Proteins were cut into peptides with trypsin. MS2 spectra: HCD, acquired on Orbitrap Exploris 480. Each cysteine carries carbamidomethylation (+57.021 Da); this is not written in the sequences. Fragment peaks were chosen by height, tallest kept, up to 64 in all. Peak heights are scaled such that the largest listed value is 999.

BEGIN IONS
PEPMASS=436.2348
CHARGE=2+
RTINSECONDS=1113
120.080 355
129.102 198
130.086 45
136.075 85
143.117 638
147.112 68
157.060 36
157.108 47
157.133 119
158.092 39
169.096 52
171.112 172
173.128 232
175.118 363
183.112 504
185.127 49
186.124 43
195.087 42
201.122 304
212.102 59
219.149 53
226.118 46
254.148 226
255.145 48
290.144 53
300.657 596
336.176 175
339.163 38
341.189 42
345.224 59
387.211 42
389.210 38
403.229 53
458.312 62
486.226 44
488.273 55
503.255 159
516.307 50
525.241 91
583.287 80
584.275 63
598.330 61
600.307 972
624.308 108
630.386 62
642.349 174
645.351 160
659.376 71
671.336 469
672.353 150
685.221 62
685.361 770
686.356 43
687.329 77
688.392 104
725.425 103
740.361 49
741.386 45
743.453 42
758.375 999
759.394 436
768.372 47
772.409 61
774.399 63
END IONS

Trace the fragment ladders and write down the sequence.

The precursor is at m/z 436.2348, its charge is 2+, and its neutral mass is 870.455 Da.

y series read C-terminus first; origin at water plus a proton (19.018):
y1 175.118: +156.100 = R
y2 290.144: +115.026 = D
y3 389.210: +99.066 = V
y4 503.255: +114.045 = N
y5 600.307: +97.052 = P
y7 758.375: +158.068 = a gap that fits A + S, or G + T (order open)
Difference between MH+ and the last y ion: 113.09 = L/I

That gives L{158.068}PNVDR; these steps do not settle the rest. L stands for leucine or isoleucine, which have the same mass.

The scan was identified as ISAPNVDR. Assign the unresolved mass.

158.068: SA, 158.069 by calculation
The whole peptide comes to 870.456 Da, against 870.455 measured.

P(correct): 99%
Peak assignments: 157.108 = y1-H2O, 158.092 = y1-NH3, 169.096 = int(AP), 173.128 = a2, 175.118 = y1, 183.112 = b2-H2O, 201.122 = b2, 212.102 = int(PN), 254.148 = b3-H2O, 290.144 = y2, 300.657 = y5++, 336.176 = y6++, 389.210 = y3, 486.226 = y4-NH3, 503.255 = y4, 600.307 = y5, 740.361 = y7-H2O, 758.375 = y7